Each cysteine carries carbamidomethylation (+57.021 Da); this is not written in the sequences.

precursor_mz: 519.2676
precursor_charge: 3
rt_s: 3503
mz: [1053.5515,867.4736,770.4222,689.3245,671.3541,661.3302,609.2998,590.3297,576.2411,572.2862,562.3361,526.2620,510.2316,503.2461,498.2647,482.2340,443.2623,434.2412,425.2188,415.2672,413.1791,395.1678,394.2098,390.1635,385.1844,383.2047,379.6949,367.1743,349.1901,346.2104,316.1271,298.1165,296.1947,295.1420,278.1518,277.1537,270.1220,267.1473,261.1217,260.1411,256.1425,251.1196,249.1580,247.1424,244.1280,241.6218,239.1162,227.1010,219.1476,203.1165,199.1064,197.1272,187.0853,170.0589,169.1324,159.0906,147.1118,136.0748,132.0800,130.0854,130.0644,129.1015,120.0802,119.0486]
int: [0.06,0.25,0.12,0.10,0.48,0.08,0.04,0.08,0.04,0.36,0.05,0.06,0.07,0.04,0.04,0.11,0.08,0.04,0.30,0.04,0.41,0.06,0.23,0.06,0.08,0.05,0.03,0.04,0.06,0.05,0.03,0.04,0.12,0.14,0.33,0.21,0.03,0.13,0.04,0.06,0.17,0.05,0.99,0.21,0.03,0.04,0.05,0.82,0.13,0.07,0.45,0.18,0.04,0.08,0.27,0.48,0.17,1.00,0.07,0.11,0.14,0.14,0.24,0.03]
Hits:
1) IYPEWPVVFFMK, probability 0.99
Molecular formula: C80H110N14O16S
Calculated monoisotopic mass: 1554.7945 Da
Source protein: Alpha-1,4-N-acetylglucosaminyltransferase (A4GNT, Q9UNA3)
Residues: 77-88
Measured neutral mass: 1554.781 Da
Order taken from the database: I1-Y2, P3-E4
Annotated peaks:
ion	m/z
imm. F	120.0802
y1-18	129.1015
y1-17	130.0854
imm. Y	136.0748
y1	147.1118
imm. W	159.0906
internal PV-28	169.1324
internal PV	197.1272
internal PE-28	199.1064
internal VF-28	219.1476
internal PE	227.1010
internal VF	247.1424
a2	249.1580
y2-18	260.1411
y2-17	261.1217
internal FF-28	267.1473
b2	277.1537
y2	278.1518
internal FF	295.1420
internal PVV	296.1947
internal EW-18	298.1165
internal EW	316.1271
a3	346.2104
internal WPV	383.2047
internal YPE	390.1635
internal VFF	394.2098
internal PEW-18	395.1678
internal PEW	413.1791
y3	425.2188
y7^2	434.2412
internal PVVF	443.2623
b4	503.2461
internal PEWP	510.2316
y4	572.2862
internal YPEW	576.2411
internal PVVFF	590.3297
internal PEWPV	609.2998
a5	661.3302
y5	671.3541
b5	689.3245
y6	770.4222
y7	867.4736
y8	1053.5515

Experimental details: Material from Homo sapiens was analysed. Proteins were cut into peptides with trypsin. Fragmentation was done with HCD.